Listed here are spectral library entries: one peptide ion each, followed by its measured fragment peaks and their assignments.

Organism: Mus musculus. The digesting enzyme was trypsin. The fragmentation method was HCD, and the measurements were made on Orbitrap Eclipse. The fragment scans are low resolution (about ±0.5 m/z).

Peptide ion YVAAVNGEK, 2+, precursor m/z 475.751
183.17 29
185.05 29
186.15 29
201.15 41
204.18 66
211.03 24
226.12 19
228.05 40
229.01 21
230.18 20
231.07 113
235.18 648 a2
236.17 291
240.10 31
242.04 61
243.10 28
248.11 43
250.23 26
253.12 29
258.14 95 y2-18
259.16 70
260.17 49
261.35 18
263.10 154 b2
264.16 52
275.19 20
276.10 58
277.11 18
284.20 45
288.19 17
289.26 44
289.97 20
299.11 22
317.20 47
318.07 19
332.04 22
334.20 51 b3
335.24 24
355.38 31
356.41 17
357.18 25
358.13 24
367.16 19
384.15 17
386.09 43
387.18 103 b4-18
388.20 99
404.05 80
405.19 40
406.20 26
407.18 34
410.43 23
418.40 24
431.16 29
457.67 22
462.94 28
466.86 286 parent-18^2+
471.42 26
480.13 58
481.26 95
498.23 34
499.31 40
503.31 80
504.36 92 b5
519.30 21
520.39 23
546.30 114 y5
571.22 27
577.42 24
616.32 84
617.38 135 y6
618.26 24
634.17 28
635.20 26
657.34 43
663.26 24
675.44 142 b7
687.38 298
688.47 999 y7
690.29 36
691.44 90
698.35 55
708.43 103
709.50 181
729.44 22
749.30 37
750.32 99
755.47 17
776.36 22
786.34 34
787.60 120 y8
804.46 36 b8
813.63 67
819.32 30
820.38 27
822.40 19
836.38 55
837.40 342
838.35 25
839.35 22
Est. probability: 99%

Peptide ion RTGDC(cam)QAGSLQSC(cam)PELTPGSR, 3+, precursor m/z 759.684
201.13 202
227.10 92
229.08 68
240.09 75 b2-18
242.10 90
263.15 107
273.08 74
275.19 119
276.11 64
288.20 164
289.21 157
289.99 84
291.19 73
307.14 153
308.18 80
309.07 73
324.08 71
340.21 82
358.15 140
359.91 108 b6^2+
395.36 72 b7^2+
416.20 423 y4
417.27 68 y4 isotope
418.95 75
420.29 98
428.82 441 y8^2+
430.13 139 b4
437.21 254
438.16 310
439.28 173
458.02 101
458.70 63
467.42 68 b9^2+
471.30 104
472.29 77
501.20 79
508.85 158
515.08 106
517.31 188 y5
531.91 75
532.55 120
540.45 70
541.09 184
541.66 165
547.28 96
575.32 72
576.25 77
579.16 83
587.92 116 b11^2+
592.43 124
600.26 109
601.27 441
607.46 100
609.05 117
609.64 442
610.39 790
622.50 99 b12-18^2+
630.32 177 y6
631.00 75
631.62 268
663.88 70 y12-18^2+
669.07 108
694.17 92
695.22 113
703.28 273
707.21 170
707.85 145
718.19 101
718.96 74
742.23 154
743.33 115
750.99 567 b14-18^2+
789.18 106
798.18 94
839.35 75 y8-17
842.28 151
843.40 155
844.37 248 y16^2+
845.30 116
846.33 115
856.41 999 y8
857.39 655 y8 isotope
858.12 73
910.40 88
911.24 69
915.40 192 b9-18 or y17-18^2+
916.32 75
933.45 278 b9
934.47 116 b9 isotope
942.55 75
943.54 426
944.47 373
945.48 358
1016.54 222 y9
1017.61 92 y9 isotope
1018.57 97
1019.22 80
1046.49 261 b10
1047.47 136 b10 isotope
1063.48 64
Est. probability: 99%